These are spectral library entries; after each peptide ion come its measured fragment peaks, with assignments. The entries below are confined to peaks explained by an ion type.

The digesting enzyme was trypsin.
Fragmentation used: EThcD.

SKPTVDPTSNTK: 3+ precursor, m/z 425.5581
1145.575 / 9.37 = c11
1044.530 / 9.39 = c10
946.460 / 4.24 = z9
930.487 / 12.78 = c9
843.456 / 12.65 = c8
762.361 / 6.80 = y7
746.344 / 10.72 = z7
647.334 / 24.44 = y6
586.308 / 4.87 = z11²⁺
573.292 / 8.90 = c11²⁺
550.282 / 5.19 = y5
530.329 / 24.68 = c5
530.268 / 5.09 = y10²⁺
513.303 / 7.71 = b5
449.235 / 7.04 = y4
433.216 / 6.20 = z4
431.261 / 3.79 = c4
419.554 / 100.00 = parent-H2O³⁺
381.684 / 18.57 = y7²⁺
346.185 / 4.05 = z3
324.171 / 37.79 = y6²⁺
314.668 / 29.45 = b6²⁺
216.134 / 6.92 = b2
189.087 / 3.74 = int(TS)
129.102 / 3.41 = y1-H2O
Probability correct: 0.99

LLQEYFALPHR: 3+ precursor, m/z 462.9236
1229.662 / 60.33 = c10
1016.504 / 38.10 = z8
887.462 / 35.86 = z7
882.469 / 23.29 = c7
865.442 / 21.85 = b7
811.434 / 16.37 = c6
724.400 / 21.56 = z6
637.341 / 10.68 = y10²⁺
580.795 / 100.00 = y9²⁺
577.332 / 15.28 = z5
501.302 / 30.84 = c4
409.228 / 19.42 = y3
372.260 / 17.18 = c3
355.235 / 11.00 = b3
332.196 / 50.47 = int(FAL)
227.175 / 34.36 = b2
199.180 / 22.67 = a2
Probability correct: 0.99